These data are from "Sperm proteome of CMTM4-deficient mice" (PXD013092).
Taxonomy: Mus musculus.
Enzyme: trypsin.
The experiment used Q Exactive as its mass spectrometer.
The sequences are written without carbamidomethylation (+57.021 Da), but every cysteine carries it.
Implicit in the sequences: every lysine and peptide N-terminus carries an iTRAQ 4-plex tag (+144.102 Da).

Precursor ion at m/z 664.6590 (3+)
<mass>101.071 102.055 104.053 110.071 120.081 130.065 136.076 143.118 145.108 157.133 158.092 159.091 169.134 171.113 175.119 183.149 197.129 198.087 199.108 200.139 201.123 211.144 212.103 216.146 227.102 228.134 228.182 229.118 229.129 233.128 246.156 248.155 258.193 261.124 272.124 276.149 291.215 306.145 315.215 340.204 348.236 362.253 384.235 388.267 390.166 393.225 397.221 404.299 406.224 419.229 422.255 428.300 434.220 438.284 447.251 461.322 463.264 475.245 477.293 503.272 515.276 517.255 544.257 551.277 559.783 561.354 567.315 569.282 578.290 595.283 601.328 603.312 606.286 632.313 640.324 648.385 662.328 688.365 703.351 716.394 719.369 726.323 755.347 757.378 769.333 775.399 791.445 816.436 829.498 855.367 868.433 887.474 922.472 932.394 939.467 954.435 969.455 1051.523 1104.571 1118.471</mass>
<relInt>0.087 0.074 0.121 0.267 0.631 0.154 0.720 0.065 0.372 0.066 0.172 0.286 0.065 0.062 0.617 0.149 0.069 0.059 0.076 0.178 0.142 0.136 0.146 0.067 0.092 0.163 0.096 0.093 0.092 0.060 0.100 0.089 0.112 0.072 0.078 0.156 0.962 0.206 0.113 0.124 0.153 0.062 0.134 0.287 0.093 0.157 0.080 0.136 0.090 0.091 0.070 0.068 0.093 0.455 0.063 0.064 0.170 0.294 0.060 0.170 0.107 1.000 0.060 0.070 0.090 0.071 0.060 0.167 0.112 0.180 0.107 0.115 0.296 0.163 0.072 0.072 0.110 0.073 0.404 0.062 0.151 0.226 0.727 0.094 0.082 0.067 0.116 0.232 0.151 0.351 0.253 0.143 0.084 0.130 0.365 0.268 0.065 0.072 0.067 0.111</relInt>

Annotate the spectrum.
- y1, 175.12
- y3, 393.23
- y5, 595.28
- y6, 726.32
- y7, 855.37
- y8, 954.44
- b3, 569.28
- b4, 640.32
- b5, 755.35
- b6, 868.43
- b7, 939.47
- y1-NH3, 158.09
- b3-H2O, 551.28
- imm E, 102.06
- imm M, 104.05
- imm F, 120.08
- imm Y, 136.08
- intact tag, 145.11

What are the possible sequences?
* FYNADIAVVEMSDAFR (firm, 98%)

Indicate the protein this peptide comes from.
Mitogen-activated protein kinase kinase kinase 5 (Map3k5, O35099), residues 153 to 168.